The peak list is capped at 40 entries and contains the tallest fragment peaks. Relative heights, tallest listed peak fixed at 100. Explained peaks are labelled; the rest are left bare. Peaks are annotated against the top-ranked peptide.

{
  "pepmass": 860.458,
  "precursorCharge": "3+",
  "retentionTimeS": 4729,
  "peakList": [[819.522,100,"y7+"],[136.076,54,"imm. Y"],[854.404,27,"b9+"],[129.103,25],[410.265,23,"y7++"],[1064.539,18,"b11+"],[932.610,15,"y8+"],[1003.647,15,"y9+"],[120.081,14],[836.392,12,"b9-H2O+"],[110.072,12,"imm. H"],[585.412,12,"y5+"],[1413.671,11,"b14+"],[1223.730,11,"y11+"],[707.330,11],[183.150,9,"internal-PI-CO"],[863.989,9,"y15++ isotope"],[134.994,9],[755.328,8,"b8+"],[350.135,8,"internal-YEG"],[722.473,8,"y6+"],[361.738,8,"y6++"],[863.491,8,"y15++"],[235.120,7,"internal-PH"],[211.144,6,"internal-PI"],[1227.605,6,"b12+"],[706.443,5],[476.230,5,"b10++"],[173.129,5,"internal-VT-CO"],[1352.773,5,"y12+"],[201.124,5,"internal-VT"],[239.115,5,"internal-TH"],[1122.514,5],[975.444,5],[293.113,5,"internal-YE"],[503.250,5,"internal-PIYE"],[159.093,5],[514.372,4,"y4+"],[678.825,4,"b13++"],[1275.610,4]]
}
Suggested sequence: SGDGVTHTVPIYEGYALPHAILRL (near certain, 99%)
PTMs: none
Intensity explained: 84%
Residues whose order the peaks leave open: S1-T8, I21-L24

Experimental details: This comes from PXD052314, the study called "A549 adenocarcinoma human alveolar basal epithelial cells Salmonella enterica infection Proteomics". The study covers Escherichia coli and Homo sapiens. Sample conditions: strain: A549; material: cells. The workflow contained no protease digestion step. Fragmentation was carried out by HCD, with Orbitrap Exploris 480 as the instrument.